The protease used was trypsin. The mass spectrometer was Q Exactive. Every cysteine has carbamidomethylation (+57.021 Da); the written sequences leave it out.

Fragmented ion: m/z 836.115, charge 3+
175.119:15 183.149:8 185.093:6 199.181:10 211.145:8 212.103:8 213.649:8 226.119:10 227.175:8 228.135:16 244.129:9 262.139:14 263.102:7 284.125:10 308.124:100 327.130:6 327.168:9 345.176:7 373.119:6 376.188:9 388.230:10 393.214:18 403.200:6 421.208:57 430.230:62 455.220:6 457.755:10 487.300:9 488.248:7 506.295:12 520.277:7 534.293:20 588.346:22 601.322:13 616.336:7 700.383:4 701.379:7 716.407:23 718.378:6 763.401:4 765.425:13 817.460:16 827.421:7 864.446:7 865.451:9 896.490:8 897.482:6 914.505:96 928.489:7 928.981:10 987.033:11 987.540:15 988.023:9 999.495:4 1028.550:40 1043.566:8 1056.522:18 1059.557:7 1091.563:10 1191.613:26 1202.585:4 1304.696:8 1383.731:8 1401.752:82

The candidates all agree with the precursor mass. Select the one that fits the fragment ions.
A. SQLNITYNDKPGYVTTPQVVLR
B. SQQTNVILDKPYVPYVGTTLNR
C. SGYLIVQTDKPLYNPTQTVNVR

It's C: SGYLIVQTDKPLYNPTQTVNVR. Count of matched b and y ions: 2 for A, 2 for B and 19 for C.

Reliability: secure
What each peak is:
ion	m/z
b3+	308.12
y8+	914.51
y12+	1401.75
TQTV internal	430.23
b4+	421.21
y9+	1028.55
y10+	1191.61
y6+	716.41
y5+	588.35
b5+	534.29
a4+	393.21
y7+	817.46
VQ internal	228.14
y1+	175.12
y17++ isotope	987.54
y13++	765.43
a5+	506.30
y17++	987.03
y8++	457.76
y16-NH3++	928.98
y3+	388.23
LI-CO internal	199.18
y4+	487.30
PTQ internal	327.17
DK internal	244.13
y8-H2O+	896.49
NP internal	212.10
y18++	1043.57
PL-CO internal	183.15
LI internal	227.18
y11+	1304.70
PL internal	211.15
y12-H2O+	1383.73
y16-H2O++	928.49
TDK internal	345.18
y12++	701.38
PLYN internal	488.25
y8-NH3+	897.48
b4-H2O+	403.20